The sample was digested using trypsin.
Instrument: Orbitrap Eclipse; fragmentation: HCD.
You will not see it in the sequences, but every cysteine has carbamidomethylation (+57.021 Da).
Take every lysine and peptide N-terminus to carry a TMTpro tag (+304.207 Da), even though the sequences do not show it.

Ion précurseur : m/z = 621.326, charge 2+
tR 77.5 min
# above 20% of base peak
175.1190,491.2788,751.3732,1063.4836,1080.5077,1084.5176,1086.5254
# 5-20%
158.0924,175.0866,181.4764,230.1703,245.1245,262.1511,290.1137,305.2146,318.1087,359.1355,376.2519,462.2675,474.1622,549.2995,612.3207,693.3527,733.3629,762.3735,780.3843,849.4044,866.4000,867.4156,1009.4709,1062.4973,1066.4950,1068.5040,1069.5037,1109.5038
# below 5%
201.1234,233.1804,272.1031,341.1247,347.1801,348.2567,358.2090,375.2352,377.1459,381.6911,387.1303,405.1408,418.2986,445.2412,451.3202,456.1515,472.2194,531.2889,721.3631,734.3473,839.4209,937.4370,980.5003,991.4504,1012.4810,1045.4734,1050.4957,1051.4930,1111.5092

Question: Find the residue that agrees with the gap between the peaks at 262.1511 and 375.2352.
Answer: The interval measures 113.0841 and matches leucine or isoleucine (L/I), residue mass 113.0841.

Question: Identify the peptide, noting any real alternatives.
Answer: ADW(+15.99)SSLSR - 90%

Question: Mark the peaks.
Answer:
y6 751.3732
b2 491.2788
y1 175.1190
b5 867.4156
b5-H2O 849.4044
y2-NH3 245.1245
int. W(+15.99)S 290.1137
y6-H2O 733.3629
b4 780.3843
b3 693.3527
int. DW(+15.99) 318.1087
y1-NH3 158.0924
y7 866.4000
b1 376.2519
y5 549.2995
y2 262.1511
b4-H2O 762.3735
y4 462.2675
precursor-H2O++ 612.3207
cleaved tag 305.2146
int. W(+15.99)SS-H2O 359.1355
y3 375.2352
a5 839.4209
y6-NH3 734.3473
int. DW(+15.99)S-H2O 387.1303
y3-NH3 358.2090
int. DW(+15.99)S 405.1408
int. W(+15.99)S-H2O 272.1031
int. W(+15.99)SS 377.1459
b6 980.5003
a1 348.2567
y4-NH3 445.2412
int. SL 201.1234
y5-H2O 531.2889

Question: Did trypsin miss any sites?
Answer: No missed sites.

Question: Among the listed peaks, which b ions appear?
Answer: b1, b2, b3, b4, b5 and b6.

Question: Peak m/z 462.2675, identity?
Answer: m/z: 462.2675 | Ion: y4 | Description: the last 4 residues (SLSR), charge 1+